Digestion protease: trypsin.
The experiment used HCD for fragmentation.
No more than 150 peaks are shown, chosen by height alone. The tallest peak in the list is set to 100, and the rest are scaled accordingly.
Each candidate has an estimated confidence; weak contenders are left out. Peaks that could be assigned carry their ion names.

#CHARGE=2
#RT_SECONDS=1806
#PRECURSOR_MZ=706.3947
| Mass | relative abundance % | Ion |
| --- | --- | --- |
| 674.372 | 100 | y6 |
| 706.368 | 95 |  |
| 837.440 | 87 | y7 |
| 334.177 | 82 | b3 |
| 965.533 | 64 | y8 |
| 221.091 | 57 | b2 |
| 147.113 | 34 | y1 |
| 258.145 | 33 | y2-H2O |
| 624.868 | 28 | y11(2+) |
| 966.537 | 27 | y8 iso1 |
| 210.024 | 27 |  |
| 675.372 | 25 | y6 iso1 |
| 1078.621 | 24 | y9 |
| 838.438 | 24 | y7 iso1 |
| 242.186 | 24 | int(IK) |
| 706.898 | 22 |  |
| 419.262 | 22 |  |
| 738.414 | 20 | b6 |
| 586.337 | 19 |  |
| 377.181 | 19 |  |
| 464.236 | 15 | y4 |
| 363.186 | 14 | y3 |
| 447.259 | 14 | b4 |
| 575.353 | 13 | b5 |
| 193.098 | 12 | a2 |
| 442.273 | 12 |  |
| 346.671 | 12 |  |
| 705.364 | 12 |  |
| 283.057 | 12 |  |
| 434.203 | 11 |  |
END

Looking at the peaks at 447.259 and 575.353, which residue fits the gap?
Between the peaks lies a gap of 128.094, matching lysine (K), for which the residue mass is 128.095.

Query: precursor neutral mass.
With 1.00728 as the proton mass, (m/z − 1.00728) × 2 = 1410.775 Da.

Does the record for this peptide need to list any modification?
The answer is no.

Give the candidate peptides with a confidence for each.
YGLIKYPLTSEK [confident, 99%]

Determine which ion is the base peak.
m/z 674.372, ion y6, the last 6 residues (PLTSEK), charge 1+.

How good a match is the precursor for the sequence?
Calculated m/z 706.3952 implies an error of -0.7 ppm.

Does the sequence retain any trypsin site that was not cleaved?
Missed after K5; count 1.